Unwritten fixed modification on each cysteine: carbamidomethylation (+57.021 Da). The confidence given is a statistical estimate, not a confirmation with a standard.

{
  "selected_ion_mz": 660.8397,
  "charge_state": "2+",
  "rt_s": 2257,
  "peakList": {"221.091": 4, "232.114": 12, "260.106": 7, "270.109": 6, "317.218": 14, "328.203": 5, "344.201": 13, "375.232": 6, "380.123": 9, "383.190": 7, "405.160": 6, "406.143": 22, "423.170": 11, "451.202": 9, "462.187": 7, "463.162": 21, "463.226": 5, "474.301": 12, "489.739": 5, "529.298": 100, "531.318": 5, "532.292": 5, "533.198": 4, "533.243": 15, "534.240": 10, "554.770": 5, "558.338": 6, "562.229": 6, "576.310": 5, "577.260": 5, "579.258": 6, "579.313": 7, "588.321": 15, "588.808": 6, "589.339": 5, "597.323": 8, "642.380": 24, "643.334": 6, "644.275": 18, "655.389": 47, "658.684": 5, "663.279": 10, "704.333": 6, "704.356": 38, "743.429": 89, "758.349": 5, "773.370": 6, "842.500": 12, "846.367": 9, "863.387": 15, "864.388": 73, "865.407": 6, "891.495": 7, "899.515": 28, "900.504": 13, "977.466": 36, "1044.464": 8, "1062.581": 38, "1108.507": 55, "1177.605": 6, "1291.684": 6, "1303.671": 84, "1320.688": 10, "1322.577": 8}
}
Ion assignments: 375.232 y3+ +SLR | 474.301 y4+ +V | 589.339 y5+ +D | 704.356 y6+ +N[Deamidated] | 864.388 y7+ +C | 977.466 y8+ +L | 1108.507 y9+ +M | 554.770 y9++ | 344.201 b3+ +LVM | 846.367 y7-H2O+ | 405.160 internal MLC
Peptide candidates: {"LVMLCN[Deamidated]DVSLR": 0.98}
Modifications: deamidation on N6
Chemical formula: C55H97N15O18S2
Calculated monoisotopic mass: 1319.6577 Da
Mass error: +5.4 ppm
Matched intensity: 24%
Cleavages seen: 7 of 10
Precursor neutral mass: 1319.665 Da

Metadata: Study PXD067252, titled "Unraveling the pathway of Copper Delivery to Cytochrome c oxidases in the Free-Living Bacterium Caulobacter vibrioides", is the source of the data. The sample was sourced from Caulobacter vibrioides NA1000. Sample conditions: strain: NA1000; material: whole cells. Digested with trypsin. For these measurements the instrument was timsTOF Pro.